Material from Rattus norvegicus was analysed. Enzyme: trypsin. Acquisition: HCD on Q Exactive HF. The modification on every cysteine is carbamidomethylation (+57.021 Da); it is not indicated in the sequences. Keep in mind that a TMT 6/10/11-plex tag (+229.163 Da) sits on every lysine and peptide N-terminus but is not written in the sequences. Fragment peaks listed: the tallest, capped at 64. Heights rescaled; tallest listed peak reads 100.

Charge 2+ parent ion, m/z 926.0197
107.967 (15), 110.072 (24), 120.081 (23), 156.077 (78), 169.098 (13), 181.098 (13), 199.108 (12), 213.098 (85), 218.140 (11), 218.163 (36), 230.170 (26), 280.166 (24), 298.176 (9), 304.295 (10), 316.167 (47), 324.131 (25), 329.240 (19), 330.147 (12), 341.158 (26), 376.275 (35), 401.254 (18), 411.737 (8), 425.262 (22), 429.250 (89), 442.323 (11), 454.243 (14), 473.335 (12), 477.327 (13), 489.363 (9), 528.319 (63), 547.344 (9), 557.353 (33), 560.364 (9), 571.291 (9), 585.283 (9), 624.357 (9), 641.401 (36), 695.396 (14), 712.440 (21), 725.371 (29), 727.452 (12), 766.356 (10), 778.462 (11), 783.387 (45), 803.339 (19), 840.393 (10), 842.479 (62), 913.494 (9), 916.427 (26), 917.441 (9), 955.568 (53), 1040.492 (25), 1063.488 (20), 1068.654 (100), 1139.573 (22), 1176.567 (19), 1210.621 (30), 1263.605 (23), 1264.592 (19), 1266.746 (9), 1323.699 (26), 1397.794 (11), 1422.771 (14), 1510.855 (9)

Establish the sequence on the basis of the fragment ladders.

A neutral mass of 1850.025 Da follows from the precursor at m/z 926.0197 with charge 2+.

y ladder as read from the C-terminus, with water plus a proton (19.018) as the base:
y1 156.077: +137.059 = H
y2 213.098: +57.021 = G
y3 341.158: +128.060 = Q
y4 454.243: +113.085 = L/I
y5 585.283: +131.040 = M
y7 783.387: +198.104 = a gap, perhaps P + T
What is left from the last y ion to MH+: 1067.65 = an unassigned stretch

b-ion series, N-terminus onward, starting at 1.007 (a proton):
b1 329.240: +328.233 = V with the terminal +229.16
b2 442.323: +113.083 = L/I
b3 557.353: +115.030 = D
b5 727.452: +170.099 = a gap, perhaps A + V, or G + L/I
b6 842.479: +115.027 = D
b7 955.568: +113.089 = L/I
b8 1068.654: +113.086 = L/I
b10 1266.746: +198.092 = a gap, perhaps P + T
b11 1397.794: +131.048 = M

Partial sequence: VLD(170.099 Da)DLL(198.092 Da)MLQGH. Any L could be I.

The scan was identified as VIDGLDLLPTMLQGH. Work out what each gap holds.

The gap of 170.099 is GL, calculated 170.106.
The gap of 198.092 is PT, calculated 198.100.
The peptide's calculated mass is 1850.017 Da.

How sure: 0.99
Explained peaks:
* 110.072 = Imm-H
* 156.077 = y1
* 181.098 = internal PT-H2O
* 199.108 = internal PT
* 213.098 = y2
* 230.170 = tag ion
* 324.131 = y3-NH3
* 329.240 = b1
* 330.147 = internal PTM
* 341.158 = y3
* 442.323 = b2
* 454.243 = y4
* 557.353 = b3
* 571.291 = internal PTMLQ
* 585.283 = y5
* 727.452 = b5
* 766.356 = y7-NH3
* 783.387 = y7
* 842.479 = b6
* 955.568 = b7
* 1068.654 = b8
* 1266.746 = b10
* 1397.794 = b11